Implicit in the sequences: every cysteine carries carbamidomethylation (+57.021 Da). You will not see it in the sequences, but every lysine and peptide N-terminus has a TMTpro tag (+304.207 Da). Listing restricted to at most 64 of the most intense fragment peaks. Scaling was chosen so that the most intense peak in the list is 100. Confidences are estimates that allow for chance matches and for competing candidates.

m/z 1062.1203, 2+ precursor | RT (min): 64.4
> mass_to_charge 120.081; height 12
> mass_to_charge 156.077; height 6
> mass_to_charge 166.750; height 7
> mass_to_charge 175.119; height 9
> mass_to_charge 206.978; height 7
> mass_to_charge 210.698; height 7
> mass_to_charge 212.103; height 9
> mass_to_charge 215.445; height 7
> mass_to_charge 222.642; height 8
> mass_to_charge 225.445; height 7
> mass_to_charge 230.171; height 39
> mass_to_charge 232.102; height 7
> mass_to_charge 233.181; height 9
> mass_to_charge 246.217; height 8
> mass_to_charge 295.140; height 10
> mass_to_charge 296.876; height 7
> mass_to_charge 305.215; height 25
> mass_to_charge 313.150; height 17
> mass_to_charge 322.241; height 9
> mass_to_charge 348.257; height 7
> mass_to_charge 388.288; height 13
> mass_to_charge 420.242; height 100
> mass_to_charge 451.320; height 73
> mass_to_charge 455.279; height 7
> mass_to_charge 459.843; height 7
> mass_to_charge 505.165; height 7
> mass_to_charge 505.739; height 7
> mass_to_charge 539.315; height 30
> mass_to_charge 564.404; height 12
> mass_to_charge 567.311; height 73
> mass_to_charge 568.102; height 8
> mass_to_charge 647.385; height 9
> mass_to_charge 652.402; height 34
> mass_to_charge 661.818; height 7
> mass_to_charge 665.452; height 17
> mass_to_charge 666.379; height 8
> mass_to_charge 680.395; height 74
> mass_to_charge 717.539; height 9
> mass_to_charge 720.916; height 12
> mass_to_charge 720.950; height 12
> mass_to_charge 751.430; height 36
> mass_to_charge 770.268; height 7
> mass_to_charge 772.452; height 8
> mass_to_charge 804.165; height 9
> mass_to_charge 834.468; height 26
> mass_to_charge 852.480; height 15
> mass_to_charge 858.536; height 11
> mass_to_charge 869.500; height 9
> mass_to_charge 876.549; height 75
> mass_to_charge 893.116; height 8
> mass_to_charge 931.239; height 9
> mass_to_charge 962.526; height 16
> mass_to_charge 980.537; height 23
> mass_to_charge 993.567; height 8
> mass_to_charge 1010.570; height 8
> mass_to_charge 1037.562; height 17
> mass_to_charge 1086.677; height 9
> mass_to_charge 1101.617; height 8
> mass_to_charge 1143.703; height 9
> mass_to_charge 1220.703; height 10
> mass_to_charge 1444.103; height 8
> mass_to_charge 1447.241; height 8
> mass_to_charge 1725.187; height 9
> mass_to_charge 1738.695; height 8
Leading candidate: DFIATQGPLPNTLK - 99%
Modifications: only the fixed ones; Chemical formula: C85[13C]14H161N19[15N]4O27; Mass error: -1.1 ppm; Cleavages seen: 11 of 13; Neutral mass: 2122.226 Da; Residues the ladder does not order: P8-L9, P10-N11
Peak labels:
> mass_to_charge 120.081; height 12; annotation immonium F
> mass_to_charge 156.077; height 6; annotation none
> mass_to_charge 166.750; height 7; annotation none
> mass_to_charge 175.119; height 9; annotation none
> mass_to_charge 206.978; height 7; annotation none
> mass_to_charge 210.698; height 7; annotation none
> mass_to_charge 212.103; height 9; annotation internal-PN
> mass_to_charge 215.445; height 7; annotation none
> mass_to_charge 222.642; height 8; annotation none
> mass_to_charge 225.445; height 7; annotation none
> mass_to_charge 230.171; height 39; annotation none
> mass_to_charge 232.102; height 7; annotation none
> mass_to_charge 233.181; height 9; annotation none
> mass_to_charge 246.217; height 8; annotation none
> mass_to_charge 295.140; height 10; annotation internal-PNT-H2O
> mass_to_charge 296.876; height 7; annotation none
> mass_to_charge 305.215; height 25; annotation tag ion
> mass_to_charge 313.150; height 17; annotation internal-PNT
> mass_to_charge 322.241; height 9; annotation none
> mass_to_charge 348.257; height 7; annotation none
> mass_to_charge 388.288; height 13; annotation none
> mass_to_charge 420.242; height 100; annotation b1
> mass_to_charge 451.320; height 73; annotation y1
> mass_to_charge 455.279; height 7; annotation none
> mass_to_charge 459.843; height 7; annotation none
> mass_to_charge 505.165; height 7; annotation none
> mass_to_charge 505.739; height 7; annotation none
> mass_to_charge 539.315; height 30; annotation a2
> mass_to_charge 564.404; height 12; annotation y2
> mass_to_charge 567.311; height 73; annotation b2
> mass_to_charge 568.102; height 8; annotation none
> mass_to_charge 647.385; height 9; annotation none
> mass_to_charge 652.402; height 34; annotation a3
> mass_to_charge 661.818; height 7; annotation none
> mass_to_charge 665.452; height 17; annotation y3
> mass_to_charge 666.379; height 8; annotation none
> mass_to_charge 680.395; height 74; annotation b3
> mass_to_charge 717.539; height 9; annotation none
> mass_to_charge 720.916; height 12; annotation none
> mass_to_charge 720.950; height 12; annotation none
> mass_to_charge 751.430; height 36; annotation b4
> mass_to_charge 770.268; height 7; annotation none
> mass_to_charge 772.452; height 8; annotation none
> mass_to_charge 804.165; height 9; annotation none
> mass_to_charge 834.468; height 26; annotation b5-H2O
> mass_to_charge 852.480; height 15; annotation b5
> mass_to_charge 858.536; height 11; annotation y5-H2O
> mass_to_charge 869.500; height 9; annotation none
> mass_to_charge 876.549; height 75; annotation y5
> mass_to_charge 893.116; height 8; annotation none
> mass_to_charge 931.239; height 9; annotation none
> mass_to_charge 962.526; height 16; annotation b6-H2O
> mass_to_charge 980.537; height 23; annotation b6
> mass_to_charge 993.567; height 8; annotation none
> mass_to_charge 1010.570; height 8; annotation none
> mass_to_charge 1037.562; height 17; annotation b7
> mass_to_charge 1086.677; height 9; annotation y7
> mass_to_charge 1101.617; height 8; annotation none
> mass_to_charge 1143.703; height 9; annotation y8
> mass_to_charge 1220.703; height 10; annotation none
> mass_to_charge 1444.103; height 8; annotation none
> mass_to_charge 1447.241; height 8; annotation none
> mass_to_charge 1725.187; height 9; annotation none
> mass_to_charge 1738.695; height 8; annotation none

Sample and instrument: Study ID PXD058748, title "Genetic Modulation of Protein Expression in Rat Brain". The specimen is from Rattus norvegicus. Experimental condition: material: whole brain. enzyme=trypsin. Measured on Orbitrap Fusion (HCD).